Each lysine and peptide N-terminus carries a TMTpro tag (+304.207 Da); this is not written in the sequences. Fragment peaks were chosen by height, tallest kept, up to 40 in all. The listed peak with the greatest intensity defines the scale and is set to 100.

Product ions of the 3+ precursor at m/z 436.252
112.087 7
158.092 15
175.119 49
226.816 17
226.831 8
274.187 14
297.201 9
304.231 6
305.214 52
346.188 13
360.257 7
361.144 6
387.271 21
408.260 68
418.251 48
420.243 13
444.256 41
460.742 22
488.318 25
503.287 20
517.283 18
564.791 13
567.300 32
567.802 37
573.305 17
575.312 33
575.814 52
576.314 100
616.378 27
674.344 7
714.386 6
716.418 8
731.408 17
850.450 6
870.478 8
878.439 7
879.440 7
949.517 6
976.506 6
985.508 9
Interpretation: DRDQTLVR (almost certain, 99%)
Elemental formula: C48[13C]7H96N16[15N]2O18
Share of listed intensity explained: 40%
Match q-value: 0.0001
Neutral mass: 1305.734 Da
Residues the ladder does not order: none
Ion assignments:
ion	m/z
y1	175.12
y2	274.19
y3	387.27
y4	488.32
y5	616.38
y6	731.41
y7^2	444.26
b1	420.24
b3^2	346.19
b5^2	460.74
b6^2	517.28
y1-NH3	158.09
y7-NH3	870.48
b3-NH3	674.34
imm R-NH3	112.09
tag ion	305.21

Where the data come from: Digestion: trypsin. Mass spectrometer used: Orbitrap Fusion Lumos.